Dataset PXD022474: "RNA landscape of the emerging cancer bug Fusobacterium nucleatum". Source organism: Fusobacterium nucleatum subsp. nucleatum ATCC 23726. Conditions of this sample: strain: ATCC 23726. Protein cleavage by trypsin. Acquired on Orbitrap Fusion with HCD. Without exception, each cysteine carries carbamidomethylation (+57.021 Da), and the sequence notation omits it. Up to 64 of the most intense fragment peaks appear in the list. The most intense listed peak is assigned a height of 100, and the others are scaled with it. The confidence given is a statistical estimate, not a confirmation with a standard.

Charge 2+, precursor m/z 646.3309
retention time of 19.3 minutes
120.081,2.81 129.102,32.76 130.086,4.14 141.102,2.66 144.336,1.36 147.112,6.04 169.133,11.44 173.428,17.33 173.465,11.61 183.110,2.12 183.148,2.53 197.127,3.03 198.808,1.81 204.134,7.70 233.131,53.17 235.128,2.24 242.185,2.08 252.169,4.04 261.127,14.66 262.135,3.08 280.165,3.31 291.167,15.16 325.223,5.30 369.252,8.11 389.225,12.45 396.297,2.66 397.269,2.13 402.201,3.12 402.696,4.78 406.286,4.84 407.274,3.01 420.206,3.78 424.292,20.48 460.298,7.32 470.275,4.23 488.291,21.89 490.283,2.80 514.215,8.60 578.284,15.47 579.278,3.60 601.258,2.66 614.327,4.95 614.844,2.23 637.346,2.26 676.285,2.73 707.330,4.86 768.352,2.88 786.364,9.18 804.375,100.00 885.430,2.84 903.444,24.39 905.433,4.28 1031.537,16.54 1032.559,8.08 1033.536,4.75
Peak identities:
y(1)	147.112
y(2)	204.134
y(3)	291.167
y(4)	420.206
y(6)	578.284
y(7)	707.330
y(8)	804.375
y(8)++	402.696
y(9)	903.444
y(10)	1031.537
b(2)	261.127
b(3)	389.225
b(4)	488.291
y(1)-H2O	129.102
y(1)-NH3	130.086
y(4)-H2O	402.201
y(8)-H2O	786.364
y(9)-H2O	885.430
b(2)-CH4SO	197.127
b(3)-CH4SO	325.223
b(4)-CH4SO	424.292
b(4)-H2O	470.275
a(2)	233.131
a(4)	460.298
IK internal	242.185
PEGTE internal	514.215
Ranked matches:
* M[Oxidation]IKVPEGTESGK 0.99
Modified residues: oxidation on M1
Elemental formula: C54H94N14O20S
Calculated monoisotopic mass: 1290.6490 Da
Precursor error: -1.3 ppm
Share of listed intensity explained: 76%
Bond coverage: 9 of 11
Protein match: Chaperone protein DnaJ (dnaJ, Q8RH03)
Location: 310-321
Organism: Fusobacterium nucleatum
Measured neutral mass: 1290.647 Da